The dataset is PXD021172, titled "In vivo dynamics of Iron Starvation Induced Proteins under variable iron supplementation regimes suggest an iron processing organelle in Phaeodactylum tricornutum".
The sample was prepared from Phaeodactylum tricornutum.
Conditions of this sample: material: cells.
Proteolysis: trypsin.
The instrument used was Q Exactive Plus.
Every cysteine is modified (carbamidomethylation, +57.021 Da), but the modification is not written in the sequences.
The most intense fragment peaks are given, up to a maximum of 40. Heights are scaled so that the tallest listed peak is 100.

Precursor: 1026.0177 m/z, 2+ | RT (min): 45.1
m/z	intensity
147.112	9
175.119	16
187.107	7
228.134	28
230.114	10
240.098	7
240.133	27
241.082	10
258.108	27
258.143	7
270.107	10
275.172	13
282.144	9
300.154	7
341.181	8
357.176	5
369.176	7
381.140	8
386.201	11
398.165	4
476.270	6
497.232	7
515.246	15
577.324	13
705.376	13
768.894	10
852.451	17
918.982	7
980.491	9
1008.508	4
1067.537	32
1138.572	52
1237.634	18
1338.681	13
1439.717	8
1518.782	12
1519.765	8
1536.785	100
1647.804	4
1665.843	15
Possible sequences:
#1 ASVQEPTTVASQFQTSEIK (prob. 99%)
Modifications: none
Formula: C88H143N23O33
Matched intensity: 86%
Bonds covered: 14 of 18
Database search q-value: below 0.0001
Protein: WW domain-containing protein (PHATRDRAFT_47010, B7G255)
Species: Phaeodactylum tricornutum
Observed mass: 2050.021 Da
Matched peaks:
147.11: y1
187.11: internal SV
228.13: internal VQ
230.11: internal QT
240.10: internal QE-18
240.13: b3-18
258.11: internal QE
258.14: b3
282.14: internal PTT-18
300.15: internal PTT
357.18: internal VQE
369.18: b4-17
386.20: b4
476.27: y4
497.23: b5-18
515.25: b5
577.32: y5
705.38: y6
768.89: y14^2
852.45: y7
980.49: y8
1067.54: y9
1138.57: y10
1237.63: y11
1338.68: y12
1439.72: y13
1518.78: y14-18
1519.77: y14-17
1536.79: y14
1647.80: y15-18
1665.84: y15